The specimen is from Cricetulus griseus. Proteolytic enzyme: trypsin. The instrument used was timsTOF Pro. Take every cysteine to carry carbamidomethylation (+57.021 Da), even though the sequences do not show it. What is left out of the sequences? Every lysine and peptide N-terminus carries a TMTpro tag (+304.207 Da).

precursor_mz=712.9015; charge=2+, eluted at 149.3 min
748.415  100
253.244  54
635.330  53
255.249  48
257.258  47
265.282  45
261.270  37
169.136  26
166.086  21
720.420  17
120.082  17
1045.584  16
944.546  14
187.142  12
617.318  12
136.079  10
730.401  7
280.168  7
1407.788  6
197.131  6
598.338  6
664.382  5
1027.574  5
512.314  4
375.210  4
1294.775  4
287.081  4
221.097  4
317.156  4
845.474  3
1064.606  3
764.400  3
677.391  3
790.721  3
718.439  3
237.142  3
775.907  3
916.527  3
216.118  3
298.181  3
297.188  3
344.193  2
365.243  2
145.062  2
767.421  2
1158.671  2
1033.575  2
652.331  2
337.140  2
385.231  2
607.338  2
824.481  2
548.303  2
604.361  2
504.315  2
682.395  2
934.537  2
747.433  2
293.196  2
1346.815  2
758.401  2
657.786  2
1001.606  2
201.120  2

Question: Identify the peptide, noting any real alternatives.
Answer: EGGSIPVTLTF
Conf.: firm
Other possibilities: none

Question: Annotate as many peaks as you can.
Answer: 748.415 [b5]; 635.330 [b4]; 166.086 [y1]; 720.420 [a5]; 120.082 [immonium F]; 1045.584 [b8]; 944.546 [b7]; 617.318 [b4-H2O]; 730.401 [b5-H2O]; 1027.574 [b8-H2O]; 845.474 [b6]; 677.391 [y6]; 916.527 [y9-H2O]; 1158.671 [b9]; 607.338 [a4]; 548.303 [b3]; 934.537 [y9]

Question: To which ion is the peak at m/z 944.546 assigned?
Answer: The ion b7 gives the peak at m/z 944.546; it corresponds to the first 7 residues (EGGSIPV), charge 1+.

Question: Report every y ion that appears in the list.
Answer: y1, y6 and y9.

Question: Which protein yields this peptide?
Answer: Cytosolic non-specific dipeptidase (Cndp2, G3I692), residues 414 to 424.